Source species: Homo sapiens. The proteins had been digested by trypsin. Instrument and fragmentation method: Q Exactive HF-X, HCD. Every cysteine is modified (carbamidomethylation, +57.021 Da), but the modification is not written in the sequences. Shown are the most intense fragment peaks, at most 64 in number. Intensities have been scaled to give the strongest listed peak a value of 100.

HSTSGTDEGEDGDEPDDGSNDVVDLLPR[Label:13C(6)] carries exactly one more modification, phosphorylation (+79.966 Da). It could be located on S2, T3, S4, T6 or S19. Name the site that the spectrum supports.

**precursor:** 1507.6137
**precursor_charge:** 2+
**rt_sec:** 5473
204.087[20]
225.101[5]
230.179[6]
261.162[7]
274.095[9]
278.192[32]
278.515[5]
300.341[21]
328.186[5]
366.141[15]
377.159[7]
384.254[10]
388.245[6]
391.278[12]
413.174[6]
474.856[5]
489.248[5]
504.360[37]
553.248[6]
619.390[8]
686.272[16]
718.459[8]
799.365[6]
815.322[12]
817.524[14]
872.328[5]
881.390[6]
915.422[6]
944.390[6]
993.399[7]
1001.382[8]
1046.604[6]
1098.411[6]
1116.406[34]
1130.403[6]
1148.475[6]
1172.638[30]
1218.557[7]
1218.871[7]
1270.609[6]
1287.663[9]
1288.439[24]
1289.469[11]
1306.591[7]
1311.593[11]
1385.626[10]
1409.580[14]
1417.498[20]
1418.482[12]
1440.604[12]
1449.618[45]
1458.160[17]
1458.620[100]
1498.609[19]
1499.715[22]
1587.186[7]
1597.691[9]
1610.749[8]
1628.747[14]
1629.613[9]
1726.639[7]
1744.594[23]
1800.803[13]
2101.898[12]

A fit to b11 at 1116.406, b13 at 1288.439 and b17 at 1744.594 is obtained with S19 and not with T6. The assignment to S19 agrees with b11 at 1116.406, b13 at 1288.439 and b17 at 1744.594, while the assignment to S4 does not. Compatible with b11 at 1116.406, b13 at 1288.439 and b17 at 1744.594: S19. Not compatible: T3. The site is S19, that is, HSTSGTDEGEDGDEPDDGS[Phospho]NDVVDLLPR[Label:13C(6)].

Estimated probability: 99%
Peak labels:
y2 +PR[Label:13C(6)]	278.192
y3 +L	391.278
y4 +L	504.360
y5 +D	619.390
y6 +V	718.459
y7 +V	817.524
y9 +ND	1046.604
y11 +GS[Phospho]	1270.609
y12 +D	1385.626
y14 +PD	1597.691
y14 2+	799.365
b2 +HS	225.101
b4 +TS	413.174
b7 +GTD	686.272
b8 +E	815.322
b9 +G	872.328
b10 +E	1001.382
b11 +D	1116.406
b13 +GD	1288.439
b14 +E	1417.498
b17 +PDD	1744.594
y2-NH3	261.162
y11-H3PO4	1172.638
y12-H3PO4	1287.663
y14-H3PO4	1499.715
y17-H3PO4	1800.803
y20-H3PO4	2101.898
b6-H2O	553.248
b11-H2O	1098.411
prec-H3PO4 2+	1458.620
prec-H2O 2+	1498.609
int VDL	328.186